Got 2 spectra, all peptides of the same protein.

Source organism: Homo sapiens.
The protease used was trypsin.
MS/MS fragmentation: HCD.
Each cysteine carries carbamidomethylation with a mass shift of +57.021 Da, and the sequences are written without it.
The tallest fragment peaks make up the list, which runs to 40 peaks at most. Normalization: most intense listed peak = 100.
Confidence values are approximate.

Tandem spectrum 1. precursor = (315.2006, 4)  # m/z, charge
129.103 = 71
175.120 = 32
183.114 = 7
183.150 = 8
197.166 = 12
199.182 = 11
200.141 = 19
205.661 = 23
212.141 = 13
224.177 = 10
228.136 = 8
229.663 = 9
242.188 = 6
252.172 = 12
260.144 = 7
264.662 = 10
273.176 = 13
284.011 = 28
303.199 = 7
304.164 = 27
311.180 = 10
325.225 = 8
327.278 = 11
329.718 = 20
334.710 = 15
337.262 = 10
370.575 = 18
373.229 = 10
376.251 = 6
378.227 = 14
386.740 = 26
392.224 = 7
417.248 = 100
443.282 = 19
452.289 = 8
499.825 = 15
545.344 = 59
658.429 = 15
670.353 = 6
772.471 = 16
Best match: MKIINLKLER (very strong)
Fragment annotation: y1+ 175.120 | internal IN-CO 200.141 | internal IN 228.136 | internal KI 242.188 | b2+ 260.144 | y4-NH3++ 264.662 | y4++ 273.176 | y2+ 304.164 | y5++ 329.718 | b3+ 373.229 | y9+++ 376.251 | y6-NH3++ 378.227 | y6++ 386.740 | y3+ 417.248 | y7++ 443.282 | y8++ 499.825 | y4+ 545.344 | y5+ 658.429 | y6+ 772.471

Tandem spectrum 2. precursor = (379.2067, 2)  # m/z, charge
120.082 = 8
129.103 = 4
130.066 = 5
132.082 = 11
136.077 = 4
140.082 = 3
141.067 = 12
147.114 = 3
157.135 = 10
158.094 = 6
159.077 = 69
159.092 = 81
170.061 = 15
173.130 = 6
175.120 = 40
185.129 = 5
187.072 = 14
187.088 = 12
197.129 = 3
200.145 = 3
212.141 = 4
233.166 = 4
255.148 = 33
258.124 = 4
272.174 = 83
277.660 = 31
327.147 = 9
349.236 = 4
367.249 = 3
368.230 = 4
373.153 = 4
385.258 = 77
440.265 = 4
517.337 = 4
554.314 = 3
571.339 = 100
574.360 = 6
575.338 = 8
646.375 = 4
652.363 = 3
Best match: DAWLPR (strong)
Fragment annotation: y1-NH3+ 158.094 | a2+ 159.077 | W immonium 159.092 | y1+ 175.120 | b2+ 187.072 | y2-NH3+ 255.148 | internal AW 258.124 | y2+ 272.174 | y4-NH3++ 277.660 | y3-H2O+ 367.249 | y3-NH3+ 368.230 | b3+ 373.153 | y3+ 385.258 | y4-NH3+ 554.314 | y4+ 571.339

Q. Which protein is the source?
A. Sodium channel regulatory subunit beta-2 (SCN2B, O60939).

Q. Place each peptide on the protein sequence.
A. DAWLPR (4-9), MKIINLKLER (85-94).

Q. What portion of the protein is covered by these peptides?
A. They cover 16 of 215 residues (7%).